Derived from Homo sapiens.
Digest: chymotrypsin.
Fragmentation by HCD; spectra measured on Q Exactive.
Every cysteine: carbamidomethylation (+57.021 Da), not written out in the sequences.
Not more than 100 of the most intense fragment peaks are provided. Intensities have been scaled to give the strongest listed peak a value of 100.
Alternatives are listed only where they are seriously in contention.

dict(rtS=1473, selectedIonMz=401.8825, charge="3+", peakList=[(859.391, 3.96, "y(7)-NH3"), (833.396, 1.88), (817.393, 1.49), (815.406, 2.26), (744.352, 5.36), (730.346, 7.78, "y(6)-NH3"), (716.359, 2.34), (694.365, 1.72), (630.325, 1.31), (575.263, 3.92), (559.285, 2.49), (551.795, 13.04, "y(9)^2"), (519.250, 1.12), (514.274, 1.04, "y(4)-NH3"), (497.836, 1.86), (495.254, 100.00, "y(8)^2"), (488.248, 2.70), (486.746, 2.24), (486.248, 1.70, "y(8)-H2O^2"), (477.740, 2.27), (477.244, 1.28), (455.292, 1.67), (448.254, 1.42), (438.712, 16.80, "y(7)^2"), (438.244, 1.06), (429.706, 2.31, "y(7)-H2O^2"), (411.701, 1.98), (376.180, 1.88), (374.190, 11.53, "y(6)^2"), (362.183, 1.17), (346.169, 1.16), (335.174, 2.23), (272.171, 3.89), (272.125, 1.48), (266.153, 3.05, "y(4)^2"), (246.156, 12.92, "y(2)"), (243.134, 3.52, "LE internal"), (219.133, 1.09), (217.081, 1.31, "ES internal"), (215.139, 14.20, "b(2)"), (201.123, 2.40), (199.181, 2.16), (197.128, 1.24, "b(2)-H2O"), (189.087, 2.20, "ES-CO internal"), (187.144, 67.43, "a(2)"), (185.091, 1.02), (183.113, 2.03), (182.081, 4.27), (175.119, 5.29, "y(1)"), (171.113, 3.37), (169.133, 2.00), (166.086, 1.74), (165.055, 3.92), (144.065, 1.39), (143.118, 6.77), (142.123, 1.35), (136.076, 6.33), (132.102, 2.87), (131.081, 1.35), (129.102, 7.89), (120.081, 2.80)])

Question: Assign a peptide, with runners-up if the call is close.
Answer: TLLESEREAR
Reliability: confident, 99%